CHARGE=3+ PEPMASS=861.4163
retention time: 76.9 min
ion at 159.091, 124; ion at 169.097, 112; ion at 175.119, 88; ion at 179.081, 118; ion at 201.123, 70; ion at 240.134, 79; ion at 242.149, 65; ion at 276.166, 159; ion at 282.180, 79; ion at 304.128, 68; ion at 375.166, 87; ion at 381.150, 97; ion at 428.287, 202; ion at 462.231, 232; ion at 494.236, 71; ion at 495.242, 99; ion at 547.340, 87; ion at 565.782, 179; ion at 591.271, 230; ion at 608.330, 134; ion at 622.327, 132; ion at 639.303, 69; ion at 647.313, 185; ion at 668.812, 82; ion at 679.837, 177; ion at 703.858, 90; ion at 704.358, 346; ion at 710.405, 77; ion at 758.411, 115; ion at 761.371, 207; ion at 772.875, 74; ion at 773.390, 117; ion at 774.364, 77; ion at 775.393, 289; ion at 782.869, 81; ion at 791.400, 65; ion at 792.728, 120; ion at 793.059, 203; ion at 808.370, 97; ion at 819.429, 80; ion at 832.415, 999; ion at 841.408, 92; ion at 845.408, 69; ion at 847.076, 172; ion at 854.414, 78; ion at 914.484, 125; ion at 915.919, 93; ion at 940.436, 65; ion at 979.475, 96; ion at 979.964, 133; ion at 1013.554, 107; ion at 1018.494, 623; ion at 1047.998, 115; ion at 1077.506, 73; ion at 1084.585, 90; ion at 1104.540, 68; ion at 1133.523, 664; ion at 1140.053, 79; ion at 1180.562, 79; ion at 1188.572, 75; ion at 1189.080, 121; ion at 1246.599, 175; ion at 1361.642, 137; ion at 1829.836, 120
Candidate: (+43.01)-YPALHKPENQDIDWGALEGETR (99%)
Molecular formula: C113H168N32O38; Matched intensity: 61%; Bond coverage: 17 of 21; Precursor neutral mass: 2581.227 Da
Identified fragments: 159.091: Imm-W, 169.097: int PA, 175.119: y1, 179.081: a1, 242.149: int GAL, 276.166: y2, 282.180: int PAL, 304.128: b2, 375.166: b3, 462.231: y4, 591.271: y5, 668.812: b11^2, 704.358: y6, 774.364: b13-NH3^2, 775.393: y7, 782.869: b13^2, 792.728: y21^3, 793.059: y21^3 M+1, 832.415: y8, 979.475: y17^2, 1018.494: y9, 1047.998: y18^2, 1104.540: y19^2, 1133.523: y10, 1140.053: y20^2, 1188.572: y21^2, 1189.080: y21^2 M+1, 1246.599: y11, 1361.642: y12, 1829.836: y16

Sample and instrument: The sample comes from Homo sapiens. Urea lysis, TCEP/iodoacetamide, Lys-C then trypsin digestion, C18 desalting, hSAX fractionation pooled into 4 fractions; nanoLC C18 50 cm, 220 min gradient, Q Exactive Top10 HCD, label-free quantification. Conditions of this sample: strain: NB4; material: cells; medium: RPMI-1640; method: label-free nanoLC-MS/MS, Q Exactive, Top10 HCD. Protein digestion was performed with trypsin. Tandem mass spectra were obtained by HCD.